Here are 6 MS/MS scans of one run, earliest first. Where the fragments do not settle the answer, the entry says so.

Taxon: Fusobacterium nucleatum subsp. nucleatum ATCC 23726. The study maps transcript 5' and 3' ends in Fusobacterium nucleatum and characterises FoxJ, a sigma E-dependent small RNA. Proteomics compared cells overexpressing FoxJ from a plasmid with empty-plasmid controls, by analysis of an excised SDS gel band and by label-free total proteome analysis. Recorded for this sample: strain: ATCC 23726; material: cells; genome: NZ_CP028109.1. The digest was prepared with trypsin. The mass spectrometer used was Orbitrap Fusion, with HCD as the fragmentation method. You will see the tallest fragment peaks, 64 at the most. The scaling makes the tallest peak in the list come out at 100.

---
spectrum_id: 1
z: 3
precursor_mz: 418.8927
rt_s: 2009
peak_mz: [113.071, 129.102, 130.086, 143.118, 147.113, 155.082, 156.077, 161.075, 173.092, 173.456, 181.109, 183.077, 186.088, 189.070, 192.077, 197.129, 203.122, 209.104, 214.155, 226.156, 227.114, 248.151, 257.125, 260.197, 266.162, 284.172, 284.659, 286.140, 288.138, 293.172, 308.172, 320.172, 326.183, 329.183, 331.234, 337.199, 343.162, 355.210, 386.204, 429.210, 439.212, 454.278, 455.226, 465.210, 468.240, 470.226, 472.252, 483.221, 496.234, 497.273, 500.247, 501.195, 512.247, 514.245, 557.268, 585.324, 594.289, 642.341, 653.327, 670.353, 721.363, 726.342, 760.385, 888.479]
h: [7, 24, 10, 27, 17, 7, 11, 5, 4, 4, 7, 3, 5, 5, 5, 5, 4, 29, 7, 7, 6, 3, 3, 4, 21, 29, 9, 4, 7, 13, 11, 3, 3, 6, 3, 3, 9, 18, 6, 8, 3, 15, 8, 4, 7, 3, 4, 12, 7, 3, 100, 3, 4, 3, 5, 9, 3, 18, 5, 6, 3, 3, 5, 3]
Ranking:
- AK[Methyl]DGNIGMVAHK (85%)
Molecular formula: C53H91N17O16S | Calculated monoisotopic mass: 1253.6550 Da | Error: +1.0 ppm | Protein's organism: Fusobacterium nucleatum | Order not shown by the fragments: A1-K2
Fragment matches: [(129.10, "y1-H2O"), (130.09, "y1-NH3"), (147.11, "y1"), (161.08, "internal GM-CO"), (181.11, "internal AH-CO"), (189.07, "internal GM"), (197.13, "b2-NH3"), (209.10, "internal AH"), (214.16, "b2"), (266.16, "y2-H2O"), (284.17, "y2"), (288.14, "internal GMV"), (308.17, "internal VAH"), (329.18, "b3"), (337.20, "y3-H2O"), (355.21, "y3"), (386.20, "b4"), (429.21, "internal K[Methyl]DGN"), (439.21, "internal MVAH"), (454.28, "y4"), (472.25, "a5"), (483.22, "b5-NH3"), (500.25, "b5"), (585.32, "y5"), (642.34, "y6"), (653.33, "b7-NH3"), (670.35, "b7")]

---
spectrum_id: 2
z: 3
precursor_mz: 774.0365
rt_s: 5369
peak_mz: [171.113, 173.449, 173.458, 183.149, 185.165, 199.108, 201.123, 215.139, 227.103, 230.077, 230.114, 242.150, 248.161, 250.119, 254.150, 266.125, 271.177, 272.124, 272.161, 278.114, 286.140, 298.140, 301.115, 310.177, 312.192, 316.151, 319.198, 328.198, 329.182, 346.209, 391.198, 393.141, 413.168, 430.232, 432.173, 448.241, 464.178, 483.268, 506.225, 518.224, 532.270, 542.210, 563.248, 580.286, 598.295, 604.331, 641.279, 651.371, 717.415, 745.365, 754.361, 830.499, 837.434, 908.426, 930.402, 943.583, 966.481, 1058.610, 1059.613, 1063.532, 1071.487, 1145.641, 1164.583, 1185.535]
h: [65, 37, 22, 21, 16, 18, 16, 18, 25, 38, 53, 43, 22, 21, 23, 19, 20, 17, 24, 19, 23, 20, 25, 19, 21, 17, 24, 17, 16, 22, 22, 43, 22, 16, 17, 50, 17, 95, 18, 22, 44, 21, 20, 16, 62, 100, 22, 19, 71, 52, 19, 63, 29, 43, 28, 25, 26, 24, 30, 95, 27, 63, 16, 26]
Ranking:
- VADNYLVSTTANYYFN[Deamidated]HQAK (99%)
Molecular formula: C105H150N26O34 | Calculated monoisotopic mass: 2319.0808 Da | Error: +3.0 ppm | Protein's organism: Fusobacterium nucleatum | Order not shown by the fragments: V1-A2, N4-Y5, L6-A11, Q18-K20
Fragment matches: [(171.11, "b2"), (201.12, "y2-NH3"), (286.14, "b3"), (301.12, "internal ADN"), (328.20, "y3-H2O"), (329.18, "y3-NH3"), (346.21, "y3"), (391.20, "internal NYL"), (393.14, "internal DNY"), (464.18, "internal ADNY"), (483.27, "y4"), (506.23, "internal DNYL"), (563.25, "b5"), (598.30, "y5"), (745.37, "y6"), (908.43, "y7"), (1071.49, "y8"), (1185.54, "y9")]

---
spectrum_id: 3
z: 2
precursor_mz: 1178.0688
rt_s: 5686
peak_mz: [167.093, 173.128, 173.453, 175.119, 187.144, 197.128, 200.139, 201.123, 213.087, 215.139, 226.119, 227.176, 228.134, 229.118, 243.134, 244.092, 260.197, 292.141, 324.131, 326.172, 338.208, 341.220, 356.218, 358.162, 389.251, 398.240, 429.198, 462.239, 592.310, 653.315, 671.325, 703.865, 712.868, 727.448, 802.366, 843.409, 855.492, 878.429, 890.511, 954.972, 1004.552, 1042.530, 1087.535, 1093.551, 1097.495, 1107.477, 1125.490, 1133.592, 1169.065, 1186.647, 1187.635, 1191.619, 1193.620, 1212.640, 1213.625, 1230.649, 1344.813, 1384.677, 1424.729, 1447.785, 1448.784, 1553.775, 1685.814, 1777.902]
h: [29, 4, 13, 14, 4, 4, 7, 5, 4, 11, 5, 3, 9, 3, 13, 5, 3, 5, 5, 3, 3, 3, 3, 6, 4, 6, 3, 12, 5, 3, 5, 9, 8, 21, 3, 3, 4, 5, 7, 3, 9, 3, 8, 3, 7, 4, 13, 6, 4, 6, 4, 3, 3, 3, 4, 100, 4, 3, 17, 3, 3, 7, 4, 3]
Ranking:
- ELLEDAMEH[Carbamidomethyl]PENYPQLTIR (90%)
Molecular formula: C102H159N27O35S | Calculated monoisotopic mass: 2354.1213 Da | Error: +0.8 ppm | Protein's organism: Fusobacterium nucleatum | Order not shown by the fragments: E1-L2, E4-D5, P14-L16, T17-I18
Fragment matches: [(175.12, "y1"), (215.14, "a2"), (226.12, "internal PQ"), (227.18, "internal LL"), (243.13, "b2"), (244.09, "internal EN"), (292.14, "internal H[Carbamidomethyl]P"), (324.13, "internal EH[Carbamidomethyl]"), (338.21, "b3-H2O"), (356.22, "b3"), (358.16, "internal LED"), (389.25, "y3"), (429.20, "internal LEDA"), (653.32, "b6-H2O"), (671.33, "b6"), (703.87, "y11-H2O^2"), (712.87, "y11^2"), (727.45, "y6"), (802.37, "b7"), (878.43, "y14^2"), (890.51, "y7"), (1004.55, "y8"), (1097.50, "a9"), (1107.48, "b9-H2O"), (1125.49, "b9"), (1133.59, "y9"), (1169.07, "parent-H2O^2"), (1212.64, "y10-H2O"), (1213.63, "y10-NH3"), (1230.65, "y10"), (1424.73, "y11"), (1553.78, "y12")]

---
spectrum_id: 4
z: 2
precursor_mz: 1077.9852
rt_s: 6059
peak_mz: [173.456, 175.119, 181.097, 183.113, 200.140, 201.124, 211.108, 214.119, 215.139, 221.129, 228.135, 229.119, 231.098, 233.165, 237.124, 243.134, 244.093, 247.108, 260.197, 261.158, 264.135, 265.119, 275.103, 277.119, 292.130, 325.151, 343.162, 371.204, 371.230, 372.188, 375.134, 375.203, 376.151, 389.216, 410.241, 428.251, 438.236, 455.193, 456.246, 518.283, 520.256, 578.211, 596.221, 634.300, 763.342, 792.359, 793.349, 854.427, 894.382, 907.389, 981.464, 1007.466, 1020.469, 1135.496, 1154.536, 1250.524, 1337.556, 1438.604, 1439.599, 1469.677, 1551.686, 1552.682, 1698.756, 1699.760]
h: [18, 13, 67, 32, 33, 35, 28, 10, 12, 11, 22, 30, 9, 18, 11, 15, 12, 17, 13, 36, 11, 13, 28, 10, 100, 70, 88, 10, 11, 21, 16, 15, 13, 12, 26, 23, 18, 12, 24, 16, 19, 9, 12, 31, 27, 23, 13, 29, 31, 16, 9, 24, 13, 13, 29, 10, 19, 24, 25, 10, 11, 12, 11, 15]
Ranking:
- YQYTESDIFLMENMQNK via the M+1 peak (99%)
Molecular formula: C94H140N22O32S2 | Calculated monoisotopic mass: 2152.9445 Da | Protein's organism: Fusobacterium nucleatum | Order not shown by the fragments: Y1-Q2, T4-E5, S6-I8, N16-K17
Fragment matches: [(261.16, "y2"), (264.14, "a2"), (275.10, "b2-NH3"), (292.13, "b2"), (371.20, "y3-H2O"), (372.19, "y3-NH3"), (375.13, "internal MEN"), (389.22, "y3"), (455.19, "b3"), (520.26, "y4"), (634.30, "y5"), (763.34, "y6"), (894.38, "y7"), (1007.47, "y8"), (1154.54, "y9"), (1469.68, "y12"), (1699.76, "y14")]

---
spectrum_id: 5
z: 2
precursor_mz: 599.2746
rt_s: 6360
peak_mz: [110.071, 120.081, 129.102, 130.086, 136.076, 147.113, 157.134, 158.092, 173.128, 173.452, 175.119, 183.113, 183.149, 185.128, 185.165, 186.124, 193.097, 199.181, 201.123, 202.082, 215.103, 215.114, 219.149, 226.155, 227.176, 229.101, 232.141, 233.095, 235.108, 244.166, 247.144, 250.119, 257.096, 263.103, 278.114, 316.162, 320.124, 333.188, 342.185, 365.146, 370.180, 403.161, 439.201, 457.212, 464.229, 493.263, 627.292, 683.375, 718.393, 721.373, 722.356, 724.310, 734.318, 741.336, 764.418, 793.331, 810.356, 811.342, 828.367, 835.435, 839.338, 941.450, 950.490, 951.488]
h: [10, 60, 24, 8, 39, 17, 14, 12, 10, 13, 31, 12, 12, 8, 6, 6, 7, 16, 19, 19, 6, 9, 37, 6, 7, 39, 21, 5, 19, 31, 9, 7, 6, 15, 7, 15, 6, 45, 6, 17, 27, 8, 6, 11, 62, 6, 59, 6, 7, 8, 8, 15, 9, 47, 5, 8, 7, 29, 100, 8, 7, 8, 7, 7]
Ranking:
- C[Pyro-carbamidomethyl]LLSNYMTGR (75%)
Fragment matches: [(136.08, "imm. Y"), (158.09, "y1-NH3"), (173.13, "internal LS-CO"), (175.12, "y1"), (183.11, "internal LS-H2O"), (199.18, "internal LL-CO"), (201.12, "internal LS"), (202.08, "internal SN"), (215.11, "y2-NH3"), (227.18, "internal LL"), (229.10, "a2"), (232.14, "y2"), (233.10, "internal MT"), (250.12, "internal NY-CO"), (257.10, "b2"), (278.11, "internal NY"), (316.16, "y3-NH3"), (333.19, "y3"), (342.19, "a3"), (365.15, "internal SNY"), (370.18, "b3"), (439.20, "b4-H2O"), (457.21, "b4"), (464.23, "y4"), (627.29, "y5"), (724.31, "y6-NH3"), (734.32, "b6"), (741.34, "y6"), (810.36, "y7-H2O"), (811.34, "y7-NH3"), (828.37, "y7"), (941.45, "y8")]

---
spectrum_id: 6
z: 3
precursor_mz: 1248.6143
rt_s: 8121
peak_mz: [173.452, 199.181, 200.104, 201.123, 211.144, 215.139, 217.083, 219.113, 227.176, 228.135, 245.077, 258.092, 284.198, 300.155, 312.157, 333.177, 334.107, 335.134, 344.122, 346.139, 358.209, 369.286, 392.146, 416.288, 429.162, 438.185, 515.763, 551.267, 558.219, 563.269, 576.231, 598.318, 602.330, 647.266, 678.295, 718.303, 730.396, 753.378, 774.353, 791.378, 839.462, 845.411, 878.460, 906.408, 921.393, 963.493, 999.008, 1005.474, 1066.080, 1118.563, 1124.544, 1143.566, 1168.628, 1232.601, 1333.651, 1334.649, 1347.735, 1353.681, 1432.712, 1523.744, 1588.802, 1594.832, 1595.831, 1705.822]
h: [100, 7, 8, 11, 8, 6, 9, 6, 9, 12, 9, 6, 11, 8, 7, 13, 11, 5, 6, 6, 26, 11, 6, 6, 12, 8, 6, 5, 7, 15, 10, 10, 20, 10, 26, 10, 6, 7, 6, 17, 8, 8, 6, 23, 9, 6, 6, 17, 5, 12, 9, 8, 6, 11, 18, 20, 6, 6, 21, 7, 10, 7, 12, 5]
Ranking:
- ETTDFAAGQVGIM[Oxidation]LADELNYGVVTNLVDIDTEGEK (90%)
Molecular formula: C161H255N39O61S | Calculated monoisotopic mass: 3742.7771 Da | Error: +11.7 ppm | Protein's organism: Fusobacterium nucleatum | Order not shown by the fragments: E1-Q9, V10-Y20, G21-V22, T31-E32, G33-K35
Fragment matches: [(200.10, "internal AAG"), (300.16, "internal LAD"), (333.18, "y3"), (335.13, "internal NYG"), (429.16, "b4-H2O"), (551.27, "y10-NH3^2"), (563.27, "y5"), (576.23, "b5-H2O"), (647.27, "b6-H2O"), (678.30, "y6"), (718.30, "b7-H2O"), (774.35, "y7-NH3"), (791.38, "y7"), (906.41, "y8"), (921.39, "b9"), (1005.47, "y9"), (1118.56, "y10"), (1232.60, "y11"), (1333.65, "y12"), (1334.65, "y12 M+1"), (1432.71, "y13"), (1588.80, "y15")]